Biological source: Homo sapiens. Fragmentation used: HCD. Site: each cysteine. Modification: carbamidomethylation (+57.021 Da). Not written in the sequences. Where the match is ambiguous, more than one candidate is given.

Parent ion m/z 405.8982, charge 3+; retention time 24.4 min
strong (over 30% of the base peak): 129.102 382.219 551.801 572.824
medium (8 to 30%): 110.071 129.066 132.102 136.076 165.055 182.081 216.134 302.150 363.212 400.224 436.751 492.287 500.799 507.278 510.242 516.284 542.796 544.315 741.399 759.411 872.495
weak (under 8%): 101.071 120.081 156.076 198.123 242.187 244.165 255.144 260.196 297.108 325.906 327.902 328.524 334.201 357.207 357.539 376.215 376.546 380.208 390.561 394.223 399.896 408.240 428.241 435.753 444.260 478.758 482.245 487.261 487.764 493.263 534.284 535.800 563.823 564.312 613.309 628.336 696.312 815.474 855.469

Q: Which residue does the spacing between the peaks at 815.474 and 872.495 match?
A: With a residue mass of 57.021, glycine (G) matches the gap of 57.021.

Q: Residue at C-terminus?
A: Leucine or isoleucine [L/I].

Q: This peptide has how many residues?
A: 12 residues long.

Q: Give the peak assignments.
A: 101.071 (a2); 129.066 (b2); 132.102 (y1); 242.187 (y2-H2O); 260.196 (y2); 334.201 (y9+++); 363.212 (y10+++); 382.219 (y11+++); 399.896 (prec-H2O+++); 400.224 (prec-NH3+++); 408.240 (y7++); 428.241 (y8-NH3++); 436.751 (y8++); 492.287 (y9-NH3++); 500.799 (y9++); 534.284 (b11-NH3++); 535.800 (y10-NH3++); 542.796 (b11++); 544.315 (y10++); 563.823 (y11-H2O++); 564.312 (y11-NH3++); 572.824 (y11++); 815.474 (y7); 855.469 (y8-NH3); 872.495 (y8)

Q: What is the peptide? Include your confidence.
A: {"AGSKGGNLRDKL": 0.99}